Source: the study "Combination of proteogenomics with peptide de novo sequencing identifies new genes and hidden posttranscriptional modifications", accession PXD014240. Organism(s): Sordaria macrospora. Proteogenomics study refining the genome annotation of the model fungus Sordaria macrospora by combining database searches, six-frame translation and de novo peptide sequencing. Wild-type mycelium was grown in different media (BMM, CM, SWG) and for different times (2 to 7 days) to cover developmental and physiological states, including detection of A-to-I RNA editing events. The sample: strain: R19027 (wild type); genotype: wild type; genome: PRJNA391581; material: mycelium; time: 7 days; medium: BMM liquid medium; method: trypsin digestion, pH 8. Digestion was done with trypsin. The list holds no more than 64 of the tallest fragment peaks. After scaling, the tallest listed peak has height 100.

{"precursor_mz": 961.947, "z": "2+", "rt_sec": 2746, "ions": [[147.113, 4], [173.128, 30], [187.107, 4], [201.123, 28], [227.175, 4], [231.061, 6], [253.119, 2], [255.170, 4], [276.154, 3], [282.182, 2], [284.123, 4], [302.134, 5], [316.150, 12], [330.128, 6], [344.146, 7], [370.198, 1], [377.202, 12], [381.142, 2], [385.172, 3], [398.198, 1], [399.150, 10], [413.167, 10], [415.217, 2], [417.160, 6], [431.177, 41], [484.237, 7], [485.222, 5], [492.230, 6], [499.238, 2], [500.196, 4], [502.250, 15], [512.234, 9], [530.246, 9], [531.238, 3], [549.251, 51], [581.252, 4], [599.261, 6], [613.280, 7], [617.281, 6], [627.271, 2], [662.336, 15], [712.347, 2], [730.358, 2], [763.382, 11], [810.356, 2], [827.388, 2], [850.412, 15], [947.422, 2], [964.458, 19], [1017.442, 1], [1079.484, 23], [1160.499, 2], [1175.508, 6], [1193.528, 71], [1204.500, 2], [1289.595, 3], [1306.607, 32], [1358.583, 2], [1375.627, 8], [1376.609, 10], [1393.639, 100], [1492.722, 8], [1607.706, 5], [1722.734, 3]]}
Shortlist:
- SLDDVSLNDNSTIGDTEK	99%
Elemental formula: C77H127N21O36; Explained intensity: 89%; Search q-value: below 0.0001; Taxon: Sordaria macrospora; Cleavage: one end was not made by the enzyme
Fragment assignments:
* 147.113 = y1 +K
* 276.154 = y2 +E
* 377.202 = y3 +T
* 492.230 = y4 +D
* 549.251 = y5 +G
* 662.336 = y6 +I
* 763.382 = y7 +T
* 850.412 = y8 +S
* 964.458 = y9 +N
* 1079.484 = y10 +D
* 1193.528 = y11 +N
* 1306.607 = y12 +L
* 1393.639 = y13 +S
* 1492.722 = y14 +V
* 201.123 = b2 +SL
* 316.150 = b3 +D
* 431.177 = b4 +D
* 530.246 = b5 +V
* 617.281 = b6 +S
* 730.358 = b7 +L
* 1160.499 = b11
* 531.238 = y5-18
* 947.422 = y9-17
* 1175.508 = y11-18
* 1289.595 = y12-17
* 1375.627 = y13-18
* 1376.609 = y13-17
* 413.167 = b4-18
* 512.234 = b5-18
* 599.261 = b6-18
* 712.347 = b7-18
* 173.128 = a2
* 502.250 = a5
* 187.107 = int. VS
* 231.061 = int. DD
* 284.123 = int. DVS-18
* 302.134 = int. DVS
* 330.128 = int. DDV
* 344.146 = int. LDD
* 415.217 = int. DVSL
* 417.160 = int. DDVS